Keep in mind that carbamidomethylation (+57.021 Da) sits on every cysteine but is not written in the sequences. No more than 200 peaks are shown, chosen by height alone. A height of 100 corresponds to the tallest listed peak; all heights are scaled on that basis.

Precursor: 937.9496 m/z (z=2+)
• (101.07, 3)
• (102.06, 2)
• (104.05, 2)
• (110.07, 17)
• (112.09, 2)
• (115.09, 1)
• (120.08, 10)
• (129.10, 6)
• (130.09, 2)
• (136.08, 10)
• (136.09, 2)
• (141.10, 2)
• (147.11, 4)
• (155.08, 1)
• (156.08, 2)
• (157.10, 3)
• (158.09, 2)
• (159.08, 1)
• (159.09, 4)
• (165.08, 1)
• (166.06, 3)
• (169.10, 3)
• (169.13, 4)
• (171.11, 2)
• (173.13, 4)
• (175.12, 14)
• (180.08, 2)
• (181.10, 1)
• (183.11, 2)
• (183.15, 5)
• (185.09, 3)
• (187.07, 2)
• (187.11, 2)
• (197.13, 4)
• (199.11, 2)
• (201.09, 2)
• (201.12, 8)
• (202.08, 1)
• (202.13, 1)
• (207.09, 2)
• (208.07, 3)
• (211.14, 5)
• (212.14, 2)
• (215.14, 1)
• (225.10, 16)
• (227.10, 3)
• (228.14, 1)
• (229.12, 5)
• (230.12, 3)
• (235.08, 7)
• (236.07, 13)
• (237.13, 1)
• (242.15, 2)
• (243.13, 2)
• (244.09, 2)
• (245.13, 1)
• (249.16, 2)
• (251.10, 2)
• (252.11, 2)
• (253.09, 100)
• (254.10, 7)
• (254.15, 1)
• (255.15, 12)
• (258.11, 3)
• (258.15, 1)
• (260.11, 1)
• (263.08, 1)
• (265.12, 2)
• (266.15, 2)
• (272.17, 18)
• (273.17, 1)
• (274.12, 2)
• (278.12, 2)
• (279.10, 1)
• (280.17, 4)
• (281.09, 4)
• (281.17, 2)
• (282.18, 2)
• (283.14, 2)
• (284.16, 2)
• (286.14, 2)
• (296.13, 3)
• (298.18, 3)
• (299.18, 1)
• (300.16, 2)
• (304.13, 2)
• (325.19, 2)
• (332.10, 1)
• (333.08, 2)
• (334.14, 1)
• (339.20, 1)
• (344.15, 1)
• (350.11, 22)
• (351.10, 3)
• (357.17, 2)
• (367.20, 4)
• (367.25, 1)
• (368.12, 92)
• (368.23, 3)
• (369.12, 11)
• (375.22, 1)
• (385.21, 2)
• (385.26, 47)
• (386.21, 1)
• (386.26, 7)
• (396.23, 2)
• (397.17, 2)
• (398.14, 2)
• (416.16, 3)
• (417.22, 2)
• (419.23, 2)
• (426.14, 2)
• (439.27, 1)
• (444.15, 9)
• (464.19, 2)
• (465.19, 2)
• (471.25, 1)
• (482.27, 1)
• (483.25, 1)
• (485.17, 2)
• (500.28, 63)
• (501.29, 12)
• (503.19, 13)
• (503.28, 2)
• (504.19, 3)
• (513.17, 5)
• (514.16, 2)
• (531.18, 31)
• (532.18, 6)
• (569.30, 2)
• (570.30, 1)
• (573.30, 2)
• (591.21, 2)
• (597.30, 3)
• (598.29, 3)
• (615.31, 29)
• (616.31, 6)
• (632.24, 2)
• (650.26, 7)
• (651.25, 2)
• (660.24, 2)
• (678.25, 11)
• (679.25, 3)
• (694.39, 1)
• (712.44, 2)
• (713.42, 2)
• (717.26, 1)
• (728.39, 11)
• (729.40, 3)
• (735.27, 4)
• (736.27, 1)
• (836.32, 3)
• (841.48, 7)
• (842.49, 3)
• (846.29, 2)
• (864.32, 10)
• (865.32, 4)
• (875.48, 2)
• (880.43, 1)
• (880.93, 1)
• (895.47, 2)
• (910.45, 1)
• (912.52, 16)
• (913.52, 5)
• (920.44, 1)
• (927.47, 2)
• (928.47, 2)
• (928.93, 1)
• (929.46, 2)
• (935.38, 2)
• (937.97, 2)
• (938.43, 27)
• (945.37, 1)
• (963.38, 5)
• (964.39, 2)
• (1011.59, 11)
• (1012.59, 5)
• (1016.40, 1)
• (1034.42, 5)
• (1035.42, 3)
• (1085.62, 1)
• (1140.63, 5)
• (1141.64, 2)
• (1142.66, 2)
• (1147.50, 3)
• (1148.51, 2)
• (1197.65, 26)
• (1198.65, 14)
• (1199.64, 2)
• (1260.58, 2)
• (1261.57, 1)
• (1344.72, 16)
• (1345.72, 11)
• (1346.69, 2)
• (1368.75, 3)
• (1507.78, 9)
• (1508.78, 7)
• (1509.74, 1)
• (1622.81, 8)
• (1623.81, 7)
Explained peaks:
102.06 → immonium E
110.07 → immonium H
112.09 → immonium R-NH3
120.08 → immonium F
136.08 → immonium Y
158.09 → y1-NH3
159.08 → int(GE-CO)
171.11 → int(VA)
175.12 → y1
183.15 → int(LP-CO)
187.07 → int(GE)
201.12 → int(EV-CO)
202.13 → int(EV-CO) iso1
211.14 → int(LP)
225.10 → a2
229.12 → int(EV)
235.08 → b2-H2O
251.10 → int(DY-CO)
253.09 → b2
254.10 → b2 iso1
255.15 → y2-NH3
272.17 → y2
273.17 → y2 iso1
279.10 → int(DY)
286.14 → int(GEV)
300.16 → int(EVA)
334.14 → int(FGE)
344.15 → int(LN(+0.98)D)
350.11 → b3-H2O
367.25 → y3-H2O
368.12 → b3
368.23 → y3-NH3
369.12 → b3 iso1
385.26 → y3
386.26 → y3 iso1
416.16 → int(HDY)
482.27 → y4-H2O
483.25 → y4-NH3
500.28 → y4
501.29 → y4 iso1
503.19 → a4
513.17 → b4-H2O
531.18 → b4
532.18 → b4 iso1
597.30 → y5-H2O
598.29 → y5-NH3
615.31 → y5
616.31 → y5 iso1
650.26 → a5
660.24 → b5-H2O
678.25 → b5
679.25 → b5 iso1
728.39 → y6
729.40 → y6 iso1
735.27 → b6
736.27 → b6 iso1
836.32 → a7
841.48 → y7
842.49 → y7 iso1
864.32 → b7
865.32 → b7 iso1
912.52 → y8
913.52 → y8 iso1
945.37 → b8-H2O
963.38 → b8
964.39 → b8 iso1
1011.59 → y9
1012.59 → y9 iso1
1034.42 → b9
1140.63 → y10
1141.64 → y10 iso1
1147.50 → b10
1148.51 → b10 iso1
1197.65 → y11
1198.65 → y11 iso1
1260.58 → b11
1344.72 → y12
1345.72 → y12 iso1
1507.78 → y13
1508.78 → y13 iso1
1622.81 → y14
1623.81 → y14 iso1
Match: DHDYFGEVALLN(+0.98)DLPR, secure
PTMs: deamidation on N12; Formula: C84H123N21O28; Calculated mass: 1873.8846 Da; Precursor error: +0.0 ppm; Share of listed intensity explained: 75%; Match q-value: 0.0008; Protein's organism: Saccharomyces cerevisiae; Observed mass: 1873.885 Da

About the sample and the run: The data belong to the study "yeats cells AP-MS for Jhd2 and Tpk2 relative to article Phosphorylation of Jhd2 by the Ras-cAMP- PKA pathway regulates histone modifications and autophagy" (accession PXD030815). Derived from Saccharomyces cerevisiae. Sample conditions: material: affinity-purified protein complexes from cell lysate; medium: YPD rich medium; time: grown to OD600 1.0; extract: anti-FLAG or IgG bead affinity purification, on-bead trypsin digest. Proteins were subjected to digestion with trypsin. Acquired on Q Exactive HF with HCD.